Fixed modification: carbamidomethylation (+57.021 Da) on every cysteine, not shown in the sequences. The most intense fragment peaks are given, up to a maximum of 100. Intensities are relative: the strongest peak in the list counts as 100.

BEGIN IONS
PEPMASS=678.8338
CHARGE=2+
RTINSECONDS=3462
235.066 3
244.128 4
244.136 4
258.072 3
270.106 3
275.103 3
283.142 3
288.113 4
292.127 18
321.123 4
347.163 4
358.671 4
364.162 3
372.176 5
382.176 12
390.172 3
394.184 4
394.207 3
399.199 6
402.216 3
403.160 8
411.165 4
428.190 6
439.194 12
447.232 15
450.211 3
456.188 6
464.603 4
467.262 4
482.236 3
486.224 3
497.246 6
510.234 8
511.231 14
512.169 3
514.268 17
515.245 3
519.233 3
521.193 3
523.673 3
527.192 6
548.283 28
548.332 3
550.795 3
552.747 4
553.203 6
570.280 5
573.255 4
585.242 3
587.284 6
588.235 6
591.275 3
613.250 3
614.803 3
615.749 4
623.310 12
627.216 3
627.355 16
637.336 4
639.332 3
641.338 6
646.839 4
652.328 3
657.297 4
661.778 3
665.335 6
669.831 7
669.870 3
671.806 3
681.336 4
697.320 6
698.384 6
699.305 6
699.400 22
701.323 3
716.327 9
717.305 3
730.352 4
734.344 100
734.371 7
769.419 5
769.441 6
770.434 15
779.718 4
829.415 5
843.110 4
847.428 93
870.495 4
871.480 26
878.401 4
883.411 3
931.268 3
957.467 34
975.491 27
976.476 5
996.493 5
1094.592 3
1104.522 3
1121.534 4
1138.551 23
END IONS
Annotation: 447.232 (y(3) +WNK); 548.283 (y(4) +T); 734.344 (y(6) +GE); 847.428 (y(7) +I); 975.491 (y(8) +Q); 1138.551 (y(9) +Y); 382.176 (b(3) +AFY); 510.234 (b(4) +Q); 623.310 (b(5) +I); 244.128 (y(2)-NH3); 716.327 (y(6)-H2O); 358.671 (y(6)-H2O++); 829.415 (y(7)-H2O); 957.467 (y(8)-H2O); 1121.534 (y(9)-NH3); 364.162 (b(3)-H2O); 482.236 (a(4)); 669.831 (parent-H2O++); 292.127 (int YQ); 439.194 (int FYQ)
Proposed peptides: {"AFYQIGETWNK": "confident"}
Theoretical neutral mass: 1355.6510 Da
Intensity explained: 50%
Bond coverage: 6 of 10
Precursor neutral mass: 1355.653 Da
Order taken from the database: A1-F2, G6-E7, W9-K11

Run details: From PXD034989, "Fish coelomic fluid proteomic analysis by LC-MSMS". Peptides were generated by digestion with trypsin. MS instrument: timsTOF Pro.